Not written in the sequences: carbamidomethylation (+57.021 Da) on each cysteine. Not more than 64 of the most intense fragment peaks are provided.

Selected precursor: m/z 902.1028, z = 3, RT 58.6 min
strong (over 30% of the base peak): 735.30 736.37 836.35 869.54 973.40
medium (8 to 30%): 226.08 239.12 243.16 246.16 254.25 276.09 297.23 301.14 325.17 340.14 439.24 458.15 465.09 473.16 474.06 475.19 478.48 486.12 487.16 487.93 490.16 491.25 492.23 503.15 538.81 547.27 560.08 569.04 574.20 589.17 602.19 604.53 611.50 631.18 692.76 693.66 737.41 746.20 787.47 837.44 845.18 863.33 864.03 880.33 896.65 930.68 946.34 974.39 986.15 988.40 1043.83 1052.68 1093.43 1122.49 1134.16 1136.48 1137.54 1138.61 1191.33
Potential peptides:
#1 VPGANYQDTFQYLAYHTPFGGMVK (0.99)
Monoisotopic mass: 2703.2792 Da; Explained intensity: 54%; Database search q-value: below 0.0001; From protein: Polyketide biosynthesis 3-hydroxy-3-methylglutaryl-ACP synthase PksG (pksG, P40830); Protein positions: 235-258; Organism: Bacillus subtilis; Order not fixed by the main ion series: P2-A4, Q11-Y12, L13-A14, P18-F19, G20-M22, V23-K24
Peak annotations:
a3: 226.08
y2: 246.16
b4: 325.17
b5: 439.24
y5-H2O: 473.16
y9^2: 487.16
y5: 491.25
a6: 574.20
b6: 602.19
b12^2: 692.76
y7: 735.30
y7 isotope: 736.37
y8: 836.35
y8 isotope: 837.44
y23^3: 869.54
y15^2: 880.33
y16^2: 930.68
b9: 946.34
y9: 973.40
y9 isotope: 974.39
y17^2: 988.40
b10: 1093.43
y10: 1136.48
y10 isotope: 1137.54

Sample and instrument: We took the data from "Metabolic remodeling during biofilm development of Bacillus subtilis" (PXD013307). organism=Bacillus subtilis subsp. subtilis NCIB 3610 = ATCC 6051 = DSM 10. Recorded for this sample: strain: NCIB 3610; material: pellicle biofilm cells; time: 32 h. Digestion enzyme: trypsin. Method used for fragmentation: HCD. The fragment scans are low resolution (about ±0.5 m/z).